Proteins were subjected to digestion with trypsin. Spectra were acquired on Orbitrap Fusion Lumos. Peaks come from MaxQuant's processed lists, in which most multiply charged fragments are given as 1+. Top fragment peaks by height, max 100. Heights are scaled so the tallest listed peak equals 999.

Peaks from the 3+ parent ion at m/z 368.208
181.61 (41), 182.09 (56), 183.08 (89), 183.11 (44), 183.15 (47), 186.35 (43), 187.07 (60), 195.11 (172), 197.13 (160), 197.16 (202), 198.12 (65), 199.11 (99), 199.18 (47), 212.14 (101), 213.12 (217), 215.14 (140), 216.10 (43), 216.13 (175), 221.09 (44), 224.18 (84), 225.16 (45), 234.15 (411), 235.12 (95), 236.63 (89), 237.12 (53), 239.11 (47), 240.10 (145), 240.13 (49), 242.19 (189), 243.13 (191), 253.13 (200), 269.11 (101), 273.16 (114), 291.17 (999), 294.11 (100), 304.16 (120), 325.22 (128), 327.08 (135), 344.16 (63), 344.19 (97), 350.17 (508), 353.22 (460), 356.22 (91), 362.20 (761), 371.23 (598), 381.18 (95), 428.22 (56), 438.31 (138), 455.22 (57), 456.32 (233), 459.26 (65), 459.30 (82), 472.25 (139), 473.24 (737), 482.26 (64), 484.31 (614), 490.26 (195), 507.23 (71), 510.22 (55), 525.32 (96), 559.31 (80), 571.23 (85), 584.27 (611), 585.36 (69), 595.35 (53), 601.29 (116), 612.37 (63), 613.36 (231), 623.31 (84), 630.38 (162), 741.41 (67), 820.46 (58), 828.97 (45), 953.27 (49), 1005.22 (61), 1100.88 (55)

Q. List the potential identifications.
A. KLELEQAGSK
Confidence: very strong

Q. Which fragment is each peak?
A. 234.15 -> y(2), 291.17 -> y(3), 362.20 -> y(4), 181.61 -> y(4)²⁺, 490.26 -> y(5), 242.19 -> b(2), 371.23 -> b(3), 484.31 -> b(4), 613.36 -> b(5), 741.41 -> b(6), 216.13 -> y(2)-H2O, 273.16 -> y(3)-H2O, 344.19 -> y(4)-H2O, 472.25 -> y(5)-H2O, 473.24 -> y(5)-NH3, 236.63 -> y(5)-H2O²⁺, 237.12 -> y(5)-NH3²⁺, 601.29 -> y(6)-H2O, 224.18 -> b(2)-H2O, 225.16 -> b(2)-NH3, 353.22 -> b(3)-H2O, 595.35 -> b(5)-H2O, 456.32 -> a(4), 585.36 -> a(5), 215.14 -> int LE-CO, 216.10 -> int AGS, 243.13 -> int LE, 344.16 -> int QAGS, 356.22 -> int LEL

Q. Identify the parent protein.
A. Myosin-2 (MYO2, P19524), residues 620 to 629.

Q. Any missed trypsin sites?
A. Cleavage did not occur after K1; the total is 1.

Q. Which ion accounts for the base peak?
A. That's y(3) at m/z 291.17, in other words the last 3 residues (GSK), charge 1+.

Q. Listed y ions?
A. y2, y3, y4 and y5.